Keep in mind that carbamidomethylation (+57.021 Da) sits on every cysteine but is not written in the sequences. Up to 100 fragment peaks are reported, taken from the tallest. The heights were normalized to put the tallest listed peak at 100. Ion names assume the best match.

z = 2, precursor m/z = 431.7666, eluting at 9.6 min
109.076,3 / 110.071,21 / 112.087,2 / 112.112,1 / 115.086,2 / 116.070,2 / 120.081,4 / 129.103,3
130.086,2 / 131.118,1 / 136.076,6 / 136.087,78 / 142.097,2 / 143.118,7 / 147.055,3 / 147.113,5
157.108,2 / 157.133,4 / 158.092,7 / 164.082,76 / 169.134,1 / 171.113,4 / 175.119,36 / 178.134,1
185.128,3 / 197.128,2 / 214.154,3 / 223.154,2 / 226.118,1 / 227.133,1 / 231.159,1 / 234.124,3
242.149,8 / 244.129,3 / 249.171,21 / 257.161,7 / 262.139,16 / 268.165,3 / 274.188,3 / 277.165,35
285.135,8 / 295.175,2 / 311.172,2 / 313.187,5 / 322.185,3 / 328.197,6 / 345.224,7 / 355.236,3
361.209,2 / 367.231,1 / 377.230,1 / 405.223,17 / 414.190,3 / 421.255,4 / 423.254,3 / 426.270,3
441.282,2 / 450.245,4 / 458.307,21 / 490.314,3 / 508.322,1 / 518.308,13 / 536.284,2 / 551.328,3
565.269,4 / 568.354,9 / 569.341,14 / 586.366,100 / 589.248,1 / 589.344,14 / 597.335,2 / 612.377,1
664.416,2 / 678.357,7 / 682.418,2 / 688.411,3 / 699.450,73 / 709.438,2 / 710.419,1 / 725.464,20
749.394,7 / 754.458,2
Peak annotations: [(175.119, "y1 +R"), (345.224, "y3 +GL"), (458.307, "y4 +L"), (171.113, "b2 +GL"), (268.165, "b3 +P"), (405.223, "b4 +H"), (518.308, "b5 +L"), (688.411, "b7 +GL"), (157.108, "y1-H2O"), (158.092, "y1-NH3"), (328.197, "y3-NH3"), (441.282, "y4-NH3"), (143.118, "a2"), (377.230, "a4"), (490.314, "a5"), (423.254, "parent-NH3^2+"), (110.071, "immonium H"), (112.087, "immonium R-NH3")]
What it could be:
1. GLPHLGLR [90%]
Formula: C39H67N13O9
Error: +0.2 ppm
Matched intensity: 20%
Bonds covered: 5 of 7
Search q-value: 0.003
Order not shown by the fragments: G1-L2, G6-L7

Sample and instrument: Cell line proteomes, deep-scale with peptide fractionation; LC-MS/MS on an Orbitrap Fusion Lumos; reanalysed with MaxQuant. Peptides were produced with trypsin as the protease. Mass spectrometer: Orbitrap Fusion Lumos.